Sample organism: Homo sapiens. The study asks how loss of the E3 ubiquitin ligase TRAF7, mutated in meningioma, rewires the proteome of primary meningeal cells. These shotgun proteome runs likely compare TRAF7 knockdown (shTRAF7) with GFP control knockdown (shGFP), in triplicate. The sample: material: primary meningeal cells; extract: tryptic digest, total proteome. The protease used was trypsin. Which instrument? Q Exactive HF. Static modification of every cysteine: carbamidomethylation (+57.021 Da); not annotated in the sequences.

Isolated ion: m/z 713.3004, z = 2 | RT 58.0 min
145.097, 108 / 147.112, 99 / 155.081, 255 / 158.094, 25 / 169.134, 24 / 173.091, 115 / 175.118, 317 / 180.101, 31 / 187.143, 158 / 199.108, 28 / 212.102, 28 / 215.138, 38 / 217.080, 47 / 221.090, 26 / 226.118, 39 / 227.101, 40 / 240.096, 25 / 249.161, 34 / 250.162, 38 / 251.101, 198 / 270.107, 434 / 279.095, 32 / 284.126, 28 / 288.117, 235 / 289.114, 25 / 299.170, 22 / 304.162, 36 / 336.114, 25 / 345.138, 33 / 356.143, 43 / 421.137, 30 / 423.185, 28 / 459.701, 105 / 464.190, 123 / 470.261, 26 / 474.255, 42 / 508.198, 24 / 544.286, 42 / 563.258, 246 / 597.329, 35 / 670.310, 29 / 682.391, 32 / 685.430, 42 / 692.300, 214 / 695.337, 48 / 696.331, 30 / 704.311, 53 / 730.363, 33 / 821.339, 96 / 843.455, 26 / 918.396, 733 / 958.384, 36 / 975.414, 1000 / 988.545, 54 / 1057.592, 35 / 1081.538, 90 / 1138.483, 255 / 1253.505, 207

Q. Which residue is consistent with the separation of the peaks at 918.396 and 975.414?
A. They sit 57.018 apart, and that matches glycine (G) (residue mass 57.021).

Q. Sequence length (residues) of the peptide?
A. 12 amino acid residues.

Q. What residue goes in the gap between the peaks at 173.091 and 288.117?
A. The separation is 115.026, consistent with aspartate (D) at residue mass 115.027.

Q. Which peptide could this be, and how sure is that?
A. ATDYGPEEVCER
Match confidence: very strong, 99%

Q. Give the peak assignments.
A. 175.118: y1 +R | 304.162: y2 +E | 464.190: y3 +C | 563.258: y4 +V | 692.300: y5 +E | 821.339: y6 +E | 918.396: y7 +P | 459.701: y7 2+ | 975.414: y8 +G | 1138.483: y9 +Y | 1253.505: y10 +D | 173.091: b2 +AT | 288.117: b3 +D | 508.198: b5 +YG | 158.094: y1-NH3 | 958.384: y8-NH3 | 155.081: b2-H2O | 270.107: b3-H2O | 145.097: a2 | 199.108: PE-CO internal | 217.080: TD internal | 221.090: YG internal | 227.101: PE internal | 251.101: DY-CO internal | 279.095: DY internal | 356.143: PEE internal

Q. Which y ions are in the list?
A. y1, y2, y3, y4, y5, y6, y7, y8, y9 and y10.